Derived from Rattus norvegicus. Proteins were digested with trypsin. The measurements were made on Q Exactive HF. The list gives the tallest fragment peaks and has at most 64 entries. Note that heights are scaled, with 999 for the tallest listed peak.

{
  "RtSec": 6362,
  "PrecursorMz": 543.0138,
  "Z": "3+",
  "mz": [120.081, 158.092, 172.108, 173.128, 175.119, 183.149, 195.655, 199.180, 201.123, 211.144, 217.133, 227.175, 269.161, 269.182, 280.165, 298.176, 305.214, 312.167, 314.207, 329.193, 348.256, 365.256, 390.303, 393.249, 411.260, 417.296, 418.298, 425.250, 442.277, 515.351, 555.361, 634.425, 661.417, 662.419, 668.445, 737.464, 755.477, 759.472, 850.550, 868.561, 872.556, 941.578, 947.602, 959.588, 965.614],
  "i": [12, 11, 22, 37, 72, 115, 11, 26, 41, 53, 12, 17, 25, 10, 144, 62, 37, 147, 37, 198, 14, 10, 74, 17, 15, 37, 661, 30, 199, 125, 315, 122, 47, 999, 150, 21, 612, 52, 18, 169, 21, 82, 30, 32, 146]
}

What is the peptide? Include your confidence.
1. [+304.2071]-IPFPLSLILPGR	very high

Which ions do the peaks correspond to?
- 120.08: imm. F
- 158.09: y1-NH3
- 173.13: int LS-CO
- 175.12: y1
- 183.15: int PL-CO
- 199.18: int LI-CO
- 201.12: int LS
- 211.14: int PL
- 227.18: int LI
- 280.17: int PLS-H2O
- 298.18: int PLS
- 305.21: cleaved tag
- 312.17: y3-NH3
- 314.21: int LSL
- 329.19: y3
- 390.30: a1
- 411.26: int PLSL
- 418.30: b1
- 425.25: y4-NH3
- 442.28: y4
- 515.35: b2
- 555.36: y5
- 634.43: a3
- 662.42: b3
- 668.45: y6
- 737.46: y7-H2O
- 755.48: y7
- 759.47: b4
- 850.55: y8-H2O
- 868.56: y8
- 872.56: b5
- 941.58: b6-H2O
- 947.60: y9-H2O
- 959.59: b6
- 965.61: y9

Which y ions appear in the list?
y1, y3, y4, y5, y6, y7, y8 and y9.

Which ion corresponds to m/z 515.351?
Identity of m/z 515.351: b2 - the first 2 residues (IP), charge 1+.

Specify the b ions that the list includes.
b1, b2, b3, b4, b5 and b6.

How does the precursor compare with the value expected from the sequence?
The theoretical value, m/z 543.0137, yields a relative error of +0.1 ppm.